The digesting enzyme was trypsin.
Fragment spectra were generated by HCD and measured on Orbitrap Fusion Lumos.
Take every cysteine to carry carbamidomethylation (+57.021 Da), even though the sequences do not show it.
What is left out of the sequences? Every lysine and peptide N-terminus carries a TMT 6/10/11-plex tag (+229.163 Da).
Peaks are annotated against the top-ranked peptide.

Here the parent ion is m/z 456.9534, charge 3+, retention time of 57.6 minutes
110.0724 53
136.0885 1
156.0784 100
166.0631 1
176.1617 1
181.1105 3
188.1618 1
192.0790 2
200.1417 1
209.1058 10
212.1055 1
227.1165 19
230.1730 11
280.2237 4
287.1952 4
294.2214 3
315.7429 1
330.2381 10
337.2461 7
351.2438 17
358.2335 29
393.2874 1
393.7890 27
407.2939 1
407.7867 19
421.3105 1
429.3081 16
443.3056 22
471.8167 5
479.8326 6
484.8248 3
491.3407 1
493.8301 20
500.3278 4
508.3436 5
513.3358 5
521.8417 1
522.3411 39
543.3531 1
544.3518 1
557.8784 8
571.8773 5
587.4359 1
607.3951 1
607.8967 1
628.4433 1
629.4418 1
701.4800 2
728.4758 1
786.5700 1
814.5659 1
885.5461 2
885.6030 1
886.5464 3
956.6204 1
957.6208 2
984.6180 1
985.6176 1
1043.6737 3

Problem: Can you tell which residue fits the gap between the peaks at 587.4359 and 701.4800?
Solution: Between the peaks lies a gap of 114.0441, matching asparagine (N), for which the residue mass is 114.0429.

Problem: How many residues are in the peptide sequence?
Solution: It contains 9 residues.

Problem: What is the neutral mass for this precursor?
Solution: Multiplying (m/z − 1.00728) by 3 gives a neutral mass of 1367.838 Da.

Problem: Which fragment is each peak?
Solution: 156.0784 = y(1), 227.1165 = y(2), 587.4359 = b(1), 294.2214 = b(1) 2+, 701.4800 = b(2), 351.2438 = b(2) 2+, 814.5659 = b(3), 407.7867 = b(3) 2+, 885.6030 = b(4), 443.3056 = b(4) 2+, 493.8301 = b(5) 2+, 1043.6737 = b(6), 522.3411 = b(6) 2+, 571.8773 = b(7) 2+, 607.3951 = b(8) 2+, 209.1058 = y(2)-H2O, 484.8248 = b(5)-H2O 2+, 513.3358 = b(6)-H2O 2+, 786.5700 = a(3), 110.0724 = imm H, 230.1730 = intact tag, 607.8967 = b(8) 2+ 13C

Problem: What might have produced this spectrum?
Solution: KNIATGVAH
Certainty: 99%

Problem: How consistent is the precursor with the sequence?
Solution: Error +6.8 ppm vs. calculated m/z 456.9503.

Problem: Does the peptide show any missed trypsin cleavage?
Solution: Count: 1. Location: after K1.

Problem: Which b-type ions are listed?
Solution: b1, b2, b3, b4, b5, b6, b7 and b8.